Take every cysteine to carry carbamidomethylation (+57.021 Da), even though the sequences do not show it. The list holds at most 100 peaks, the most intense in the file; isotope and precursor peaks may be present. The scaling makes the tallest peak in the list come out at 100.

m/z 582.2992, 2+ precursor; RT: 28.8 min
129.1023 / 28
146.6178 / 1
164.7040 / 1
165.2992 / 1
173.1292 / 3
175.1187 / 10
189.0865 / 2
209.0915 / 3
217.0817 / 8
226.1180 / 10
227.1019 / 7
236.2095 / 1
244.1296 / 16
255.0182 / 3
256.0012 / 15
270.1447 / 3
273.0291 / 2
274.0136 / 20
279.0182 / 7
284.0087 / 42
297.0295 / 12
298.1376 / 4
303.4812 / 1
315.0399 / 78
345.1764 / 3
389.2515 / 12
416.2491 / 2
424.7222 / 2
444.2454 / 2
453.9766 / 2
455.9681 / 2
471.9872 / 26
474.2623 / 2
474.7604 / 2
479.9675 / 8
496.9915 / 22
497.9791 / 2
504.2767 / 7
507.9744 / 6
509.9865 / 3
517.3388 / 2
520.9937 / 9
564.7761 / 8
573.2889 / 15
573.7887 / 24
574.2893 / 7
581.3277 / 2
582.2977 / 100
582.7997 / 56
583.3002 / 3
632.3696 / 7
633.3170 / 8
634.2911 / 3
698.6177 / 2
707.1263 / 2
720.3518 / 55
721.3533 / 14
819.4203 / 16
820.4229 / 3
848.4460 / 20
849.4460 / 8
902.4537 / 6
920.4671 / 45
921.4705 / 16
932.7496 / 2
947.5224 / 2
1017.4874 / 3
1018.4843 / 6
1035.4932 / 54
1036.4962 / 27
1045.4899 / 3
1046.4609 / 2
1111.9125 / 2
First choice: KDTVSEDTIR
Assignment confidence: 0.99
Modified residues: none
Elemental formula: C47H82N14O20
Theoretical neutral mass: 1162.5830 Da
Cleavages seen: 8 of 9
Protein match: Ribosome-recycling factor, mitochondrial (MRRF, Q96E11)
Position in protein: 223-232
Ions assigned: 175.12 y1 +R, 389.25 y3 +TI, 504.28 y4 +D, 633.32 y5 +E, 720.35 y6 +S, 819.42 y7 +V, 920.47 y8 +T, 1035.49 y9 +D, 244.13 b2 +KD, 345.18 b3 +T, 444.25 b4 +V, 902.45 y8-H2O, 1017.49 y9-H2O, 226.12 b2-H2O, 227.10 b2-NH3, 416.25 a4, 573.29 p-H2O++, 573.79 p-NH3++, 582.30 p++, 189.09 internal DT-CO, 217.08 internal DT, 574.29 p-NH3++ iso1, 582.80 p++ iso1, 583.30 p++ iso2, 721.35 y6 iso1, 820.42 y7 iso1, 921.47 y8 iso1, 1036.50 y9 iso1

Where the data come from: Sample: Homo sapiens. Fragmentation method: HCD.